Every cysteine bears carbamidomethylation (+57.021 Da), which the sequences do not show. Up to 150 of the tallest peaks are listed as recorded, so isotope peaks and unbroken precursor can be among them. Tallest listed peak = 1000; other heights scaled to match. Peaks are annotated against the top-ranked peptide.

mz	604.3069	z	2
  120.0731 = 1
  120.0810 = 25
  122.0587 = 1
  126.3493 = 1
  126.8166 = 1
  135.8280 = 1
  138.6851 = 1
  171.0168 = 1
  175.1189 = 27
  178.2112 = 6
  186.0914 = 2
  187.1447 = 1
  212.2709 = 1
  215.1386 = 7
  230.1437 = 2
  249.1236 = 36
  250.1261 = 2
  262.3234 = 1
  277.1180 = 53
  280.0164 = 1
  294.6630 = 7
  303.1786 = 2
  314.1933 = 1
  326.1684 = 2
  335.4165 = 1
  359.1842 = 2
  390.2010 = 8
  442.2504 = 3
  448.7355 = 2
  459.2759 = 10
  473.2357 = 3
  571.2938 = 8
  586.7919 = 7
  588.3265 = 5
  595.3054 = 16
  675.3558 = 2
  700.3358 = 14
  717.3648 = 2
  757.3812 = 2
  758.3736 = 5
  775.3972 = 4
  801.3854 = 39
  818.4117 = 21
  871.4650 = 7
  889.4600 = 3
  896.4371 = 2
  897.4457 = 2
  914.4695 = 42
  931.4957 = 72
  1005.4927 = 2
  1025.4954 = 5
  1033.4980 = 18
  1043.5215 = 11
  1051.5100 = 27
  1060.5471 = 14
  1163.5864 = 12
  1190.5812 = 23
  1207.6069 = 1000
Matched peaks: y1 +R at 175.1189, y3 +QR at 459.2759, y4 +E at 588.3265, y4++ at 294.6630, y5 +E at 717.3648, y5++ at 359.1842, y6 +T at 818.4117, y7 +L at 931.4957, y8 +E at 1060.5471, b2 +FE at 277.1180, b3 +L at 390.2010, b8 at 1033.4980, y2-NH3 at 314.1933, y3-NH3 at 442.2504, y4-NH3 at 571.2938, y5-NH3 at 700.3358, y6-NH3 at 801.3854, y7-NH3 at 914.4695, y8-NH3 at 1043.5215, b4-H2O at 473.2357, a2 at 249.1236, prec-H2O++ at 595.3054, prec at 1207.6069, immonium F at 120.0810, a2 isotope at 250.1261
Call: FELTEEQRR
Match probability: 99%
Could also be: n/a
PTMs: none; Calculated monoisotopic mass: 1206.5993 Da; Mass error: -0.0 ppm; Explained intensity: 91%; Cleavages seen: 7 of 8; Source protein: Caltractin (LOC113508345, A0A7E5X1Q6); Protein positions: 29-37; Order not shown by the fragments: Q7-R8

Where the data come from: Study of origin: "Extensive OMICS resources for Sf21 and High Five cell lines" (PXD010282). Organisms in this study: Spodoptera frugiperda and Trichoplusia ni. Experimental condition: strain: High Five; material: cells; extract: tryptic peptides, high pH reversed-phase prefractionated; method: MaxQuant Andromeda peak list, HCD FTMS. Cleavage enzyme: trypsin. Charge deconvolution was applied to those fragments whose charge was readable.